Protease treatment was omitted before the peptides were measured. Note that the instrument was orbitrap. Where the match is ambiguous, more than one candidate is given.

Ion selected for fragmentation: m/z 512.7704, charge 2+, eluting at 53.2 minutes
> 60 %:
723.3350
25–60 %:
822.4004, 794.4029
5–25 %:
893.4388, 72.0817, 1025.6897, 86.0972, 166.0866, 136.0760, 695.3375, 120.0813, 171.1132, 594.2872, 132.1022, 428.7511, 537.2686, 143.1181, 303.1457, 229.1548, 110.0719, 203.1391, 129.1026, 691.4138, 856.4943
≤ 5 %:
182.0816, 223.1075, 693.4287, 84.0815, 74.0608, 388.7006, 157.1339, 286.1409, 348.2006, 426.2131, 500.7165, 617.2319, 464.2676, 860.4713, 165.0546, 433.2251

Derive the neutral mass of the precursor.
1023.526 Da, found by subtracting 1.00728 from the m/z and multiplying the difference by 2.

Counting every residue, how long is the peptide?
Residue count: 9.

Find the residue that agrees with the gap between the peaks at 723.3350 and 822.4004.
The step is 99.0654; valine (V) has residue mass 99.0684 and matches it.

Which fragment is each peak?
y1 +I at 132.1022, y2 +A at 203.1391, b4 at 537.2686, b5 +G at 594.2872, b6 +E at 723.3350, b7 +V at 822.4004, b8 +A at 893.4388, a6 at 695.3375, a7 at 794.4029, int(VA-CO) at 143.1181, int(VA) at 171.1132, int(GEV) at 286.1409, immonium V at 72.0817, immonium L/I at 86.0972, immonium H at 110.0719

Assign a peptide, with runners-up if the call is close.
GRWHGEVAI [0.99]

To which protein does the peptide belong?
Kinase suppressor of Ras 1 (KSR1, Q8IVT5), residues 630 to 638 (shared; other genes: 1).

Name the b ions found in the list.
b4, b5, b6, b7 and b8.

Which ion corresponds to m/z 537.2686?
Peak m/z 537.2686 -> b4: the first 4 residues (GRWH), charge 1+.